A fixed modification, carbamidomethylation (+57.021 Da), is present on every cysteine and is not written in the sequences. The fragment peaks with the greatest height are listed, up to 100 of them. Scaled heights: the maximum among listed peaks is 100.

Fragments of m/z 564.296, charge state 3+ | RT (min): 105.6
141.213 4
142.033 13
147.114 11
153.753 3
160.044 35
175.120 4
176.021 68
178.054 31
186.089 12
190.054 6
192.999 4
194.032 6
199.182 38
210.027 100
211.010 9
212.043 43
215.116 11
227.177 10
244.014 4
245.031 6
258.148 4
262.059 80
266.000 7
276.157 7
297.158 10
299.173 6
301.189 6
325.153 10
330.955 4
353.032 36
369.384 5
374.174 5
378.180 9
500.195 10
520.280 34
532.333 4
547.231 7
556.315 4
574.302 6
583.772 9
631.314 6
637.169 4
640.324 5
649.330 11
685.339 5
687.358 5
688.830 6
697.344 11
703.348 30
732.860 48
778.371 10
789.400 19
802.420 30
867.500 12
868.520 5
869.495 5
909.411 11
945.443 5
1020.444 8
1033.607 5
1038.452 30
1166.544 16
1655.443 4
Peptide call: LLANLKEMEEPFEK
Match confidence: confident, 99%
Chemical formula: C76H123N17O24S
Calculated mass: 1689.8648 Da
Bonds covered: 12 of 13
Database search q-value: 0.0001
From protein: Adenylosuccinate lyase (ADSL, P30566)
Position in protein: 271-284
Order not fixed by the main ion series: P11-F12
Fragment ions:
732.860 → y12^2+
199.182 → a2
520.280 → y4
1038.452 → y8
789.400 → y13^2+
1166.544 → y9
909.411 → y7
697.344 → y11^2+
147.114 → y1
649.330 → y5
227.177 → b2
778.371 → y6
583.772 → y9^2+
1020.444 → y8-H2O
276.157 → y2
688.830 → y11-NH3^2+
299.173 → internal LAN
631.314 → y5-H2O
374.174 → internal EPF
640.324 → y10^2+
258.148 → y2-H2O

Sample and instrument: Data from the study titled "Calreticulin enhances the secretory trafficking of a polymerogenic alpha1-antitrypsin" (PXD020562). The sample analysed here came from Homo sapiens. The proteins underwent trypsin digestion. Fragmentation type: HCD.